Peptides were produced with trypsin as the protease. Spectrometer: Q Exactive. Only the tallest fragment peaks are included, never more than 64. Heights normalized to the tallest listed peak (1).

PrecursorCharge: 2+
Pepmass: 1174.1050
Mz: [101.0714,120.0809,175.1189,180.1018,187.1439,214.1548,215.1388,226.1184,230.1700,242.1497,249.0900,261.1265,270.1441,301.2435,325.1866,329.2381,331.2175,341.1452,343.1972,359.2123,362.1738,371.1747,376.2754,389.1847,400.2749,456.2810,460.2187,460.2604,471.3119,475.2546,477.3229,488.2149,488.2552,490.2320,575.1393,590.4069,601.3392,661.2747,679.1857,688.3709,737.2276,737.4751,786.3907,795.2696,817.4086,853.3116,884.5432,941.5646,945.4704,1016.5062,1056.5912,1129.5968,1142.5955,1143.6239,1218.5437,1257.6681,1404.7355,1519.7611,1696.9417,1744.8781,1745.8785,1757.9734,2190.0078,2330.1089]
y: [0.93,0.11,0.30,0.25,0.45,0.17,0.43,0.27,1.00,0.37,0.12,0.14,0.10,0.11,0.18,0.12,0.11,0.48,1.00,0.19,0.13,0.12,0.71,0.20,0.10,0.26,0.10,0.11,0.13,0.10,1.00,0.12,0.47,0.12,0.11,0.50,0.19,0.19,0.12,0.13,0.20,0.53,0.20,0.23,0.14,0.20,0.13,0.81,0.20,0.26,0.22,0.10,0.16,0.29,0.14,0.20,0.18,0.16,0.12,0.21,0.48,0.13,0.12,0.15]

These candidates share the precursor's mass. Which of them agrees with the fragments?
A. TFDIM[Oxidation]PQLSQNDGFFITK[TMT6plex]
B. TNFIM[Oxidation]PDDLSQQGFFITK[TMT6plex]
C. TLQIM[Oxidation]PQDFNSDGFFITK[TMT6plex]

Option C, TLQIM[Oxidation]PQDFNSDGFFITK[TMT6plex]. Looking at matched b and y ions, we get 7 for A, 6 for B and 15 for C.

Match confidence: fairly confident, 90%
Interpreted peaks:
m/z 343.1972: b(3)
m/z 230.1700: whole tag
m/z 477.3229: y(2)
m/z 101.0714: Q immonium
m/z 941.5646: y(6)
m/z 376.2754: y(1)
m/z 737.4751: y(4)
m/z 590.4069: y(3)
m/z 341.1452: internal PQD
m/z 187.1439: a(2)
m/z 215.1388: b(2)
m/z 242.1497: internal LQ
m/z 1143.6239: y(8)
m/z 226.1184: internal PQ
m/z 456.2810: b(4)
m/z 1056.5912: y(7)
m/z 1744.8781: y(13)
m/z 1257.6681: y(9)
m/z 389.1847: internal QIM[Oxidation]
m/z 1404.7355: y(10)
m/z 325.1866: b(3)-H2O
m/z 214.1548: internal LQ-CO
m/z 1519.7611: y(11)
m/z 261.1265: internal IM[Oxidation]
m/z 884.5432: y(5)
m/z 488.2149: internal PQDF
m/z 120.0809: F immonium